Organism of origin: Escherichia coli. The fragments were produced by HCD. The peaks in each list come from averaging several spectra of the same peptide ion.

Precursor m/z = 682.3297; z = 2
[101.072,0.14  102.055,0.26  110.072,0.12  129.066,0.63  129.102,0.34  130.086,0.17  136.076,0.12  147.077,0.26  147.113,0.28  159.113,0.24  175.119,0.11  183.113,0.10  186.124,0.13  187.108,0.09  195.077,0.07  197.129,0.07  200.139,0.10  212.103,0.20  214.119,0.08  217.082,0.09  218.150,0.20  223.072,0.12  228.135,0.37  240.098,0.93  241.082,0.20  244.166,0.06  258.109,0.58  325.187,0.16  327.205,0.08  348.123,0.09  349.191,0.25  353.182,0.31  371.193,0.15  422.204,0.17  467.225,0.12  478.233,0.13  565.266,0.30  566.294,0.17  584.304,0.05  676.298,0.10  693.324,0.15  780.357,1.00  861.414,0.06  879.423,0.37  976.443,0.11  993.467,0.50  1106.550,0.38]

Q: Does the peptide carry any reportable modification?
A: Modifications to report: none.

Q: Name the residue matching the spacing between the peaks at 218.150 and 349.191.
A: The spacing comes out at 131.041. That corresponds to methionine (M), residue mass 131.040.

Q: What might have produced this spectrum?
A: EQLNVSQSEMAK [99%]

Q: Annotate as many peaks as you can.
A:
| m/z | ion |
|---|---|
| 101.072 | Q immonium |
| 102.055 | a1 |
| 129.102 | y1-H2O |
| 130.086 | y1-NH3 |
| 147.113 | y1 |
| 159.113 | int VS-CO |
| 186.124 | int NV-CO |
| 187.108 | int VS |
| 200.139 | y2-H2O |
| 214.119 | int NV |
| 217.082 | int SE |
| 218.150 | y2 |
| 228.135 | int LN |
| 240.098 | b2-H2O |
| 241.082 | b2-NH3 |
| 258.109 | b2 |
| 327.205 | int LNV |
| 348.123 | int SEM |
| 349.191 | y3 |
| 353.182 | b3-H2O |
| 371.193 | b3 |
| 467.225 | b4-H2O |
| 478.233 | y4 |
| 565.266 | y5 |
| 566.294 | b5-H2O |
| 584.304 | b5 |
| 676.298 | y6-NH3 |
| 693.324 | y6 |
| 780.357 | y7 |
| 861.414 | y8-H2O |
| 879.423 | y8 |
| 976.443 | y9-NH3 |
| 993.467 | y9 |
| 1106.550 | y10 |

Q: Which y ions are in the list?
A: y1, y2, y3, y4, y5, y6, y7, y8, y9 and y10.

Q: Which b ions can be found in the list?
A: b2, b3 and b5.

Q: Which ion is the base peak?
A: At m/z 780.357 the ion is y7, which denotes the last 7 residues (SQSEMAK), charge 1+.

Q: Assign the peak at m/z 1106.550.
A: m/z 1106.550 is identified as y10, representing the last 10 residues (LNVSQSEMAK), charge 1+.